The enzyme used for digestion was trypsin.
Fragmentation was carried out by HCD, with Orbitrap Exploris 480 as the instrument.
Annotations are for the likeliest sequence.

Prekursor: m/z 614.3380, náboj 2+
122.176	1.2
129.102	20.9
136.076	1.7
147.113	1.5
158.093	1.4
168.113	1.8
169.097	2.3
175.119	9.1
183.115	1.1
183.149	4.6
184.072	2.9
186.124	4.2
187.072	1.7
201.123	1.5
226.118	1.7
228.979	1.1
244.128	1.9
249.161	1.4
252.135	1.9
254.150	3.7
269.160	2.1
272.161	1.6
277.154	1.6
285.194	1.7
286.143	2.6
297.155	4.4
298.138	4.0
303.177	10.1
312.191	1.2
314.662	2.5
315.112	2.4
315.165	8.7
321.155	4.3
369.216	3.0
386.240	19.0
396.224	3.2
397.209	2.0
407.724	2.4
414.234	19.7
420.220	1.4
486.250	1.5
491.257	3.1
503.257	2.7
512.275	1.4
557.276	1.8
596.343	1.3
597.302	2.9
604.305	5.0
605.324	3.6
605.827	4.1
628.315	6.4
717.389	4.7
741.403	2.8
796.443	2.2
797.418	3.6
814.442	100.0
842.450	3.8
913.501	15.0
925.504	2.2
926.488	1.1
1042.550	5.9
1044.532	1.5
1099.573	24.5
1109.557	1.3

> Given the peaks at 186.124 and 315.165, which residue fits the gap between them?
Subtraction gives 129.041, which matches the residue mass of glutamate (E) (129.043).

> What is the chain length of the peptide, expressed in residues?
A total of 11 residues.

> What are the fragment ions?
| m/z | ion |
|---|---|
| 175.119 | y1 |
| 303.177 | y2 |
| 503.257 | y4 |
| 604.305 | y5 |
| 913.501 | y8 |
| 1042.550 | y9 |
| 1099.573 | y10 |
| 186.124 | b2 |
| 315.165 | b3 |
| 925.504 | b9 |
| 158.093 | y1-NH3 |
| 168.113 | b2-H2O |
| 169.097 | b2-NH3 |
| 297.155 | b3-H2O |
| 298.138 | b3-NH3 |
| 254.150 | b5-H2O^2 |
| 605.827 | precursor-NH3^2 |
| 272.161 | int(VTA) |
| 369.216 | int(PVTA) |
| 397.209 | int(GELP) |

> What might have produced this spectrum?
KGELPVTAEQR, 0.98

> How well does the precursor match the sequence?
The theoretical value, m/z 614.3382, yields a relative error of -0.4 ppm.

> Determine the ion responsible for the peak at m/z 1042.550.
m/z 1042.550 = y9; the last 9 residues (ELPVTAEQR), charge 1+.

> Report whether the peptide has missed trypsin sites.
After K1; 1 in total.

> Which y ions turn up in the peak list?
y1, y2, y4, y5, y8, y9 and y10.